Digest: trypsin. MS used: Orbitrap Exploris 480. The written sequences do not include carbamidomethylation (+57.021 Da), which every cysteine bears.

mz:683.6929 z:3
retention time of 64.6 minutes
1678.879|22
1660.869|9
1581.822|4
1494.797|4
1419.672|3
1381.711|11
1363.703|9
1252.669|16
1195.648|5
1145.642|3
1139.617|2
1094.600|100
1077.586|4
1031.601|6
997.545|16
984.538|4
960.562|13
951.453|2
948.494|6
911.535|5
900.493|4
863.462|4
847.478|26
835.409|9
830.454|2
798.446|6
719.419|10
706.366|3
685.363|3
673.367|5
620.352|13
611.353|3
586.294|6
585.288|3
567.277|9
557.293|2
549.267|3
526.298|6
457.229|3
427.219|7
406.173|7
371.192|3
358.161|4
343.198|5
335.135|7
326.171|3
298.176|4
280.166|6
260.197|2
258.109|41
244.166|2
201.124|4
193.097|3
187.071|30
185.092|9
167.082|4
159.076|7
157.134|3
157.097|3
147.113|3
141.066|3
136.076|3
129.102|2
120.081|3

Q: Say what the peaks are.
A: {"y1": 147.113, "y2": 260.197, "y4": 526.298, "y5": 673.367, "y7": 900.493, "y8": 997.545, "y9": 1094.600, "y10": 1195.648, "y11": 1252.669, "y12": 1381.711, "y13": 1494.797, "y14": 1581.822, "y15": 1678.879, "b2": 187.071, "b3": 258.109, "b4": 371.192, "y1-H2O": 129.102, "y12-H2O": 1363.703, "y15-H2O": 1660.869, "a2": 159.076, "a4": 343.198, "int. PS-CO": 157.097, "int. PS-H2O": 167.082, "int. PS": 185.092, "int. SI": 201.124, "int. LPS-H2O": 280.166, "int. LPS": 298.176, "int. PSIE": 427.219, "int. PSIEGT": 585.288, "int. PPNLFH": 706.366, "F immonium": 120.081}

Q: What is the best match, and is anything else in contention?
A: GEALPSIEGTPPNLFHEIK
Certainty: confident

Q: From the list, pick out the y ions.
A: y1, y2, y4, y5, y7, y8, y9, y10, y11, y12, y13, y14 and y15.